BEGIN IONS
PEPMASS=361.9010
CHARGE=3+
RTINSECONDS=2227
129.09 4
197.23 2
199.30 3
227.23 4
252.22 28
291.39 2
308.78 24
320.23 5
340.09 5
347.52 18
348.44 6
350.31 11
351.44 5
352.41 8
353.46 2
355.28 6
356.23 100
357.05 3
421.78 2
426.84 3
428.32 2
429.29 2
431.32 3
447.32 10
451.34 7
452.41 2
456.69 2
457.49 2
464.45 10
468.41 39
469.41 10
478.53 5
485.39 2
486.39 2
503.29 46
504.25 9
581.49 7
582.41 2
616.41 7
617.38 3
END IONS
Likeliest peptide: QLLILSQIR
Confidence: confident
Intensity explained: 71%
Bond coverage: 5 of 8
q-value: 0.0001
Observed mass: 1082.681 Da
Order not shown by the fragments: S6-R9
Labelled peaks: y4++ (252.22); y5++ (308.78); b3 (355.28); p-H2O+++ (356.23); y7++ (421.78); b4-NH3 (451.34); b4-NH3 isotope (452.41); b4 (468.41); b4 isotope (469.41); y8++ (478.53); y4 (503.29); y4 isotope (504.25); b5 (581.49); b5 isotope (582.41); y5 (616.41); y5 isotope (617.38)

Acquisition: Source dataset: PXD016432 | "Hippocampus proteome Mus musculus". The sample was taken from Mus musculus. The proteins underwent trypsin digestion. MS/MS on Orbitrap Fusion ETD, fragmentation by CID. Expect fragment mass errors of up to 0.5 m/z.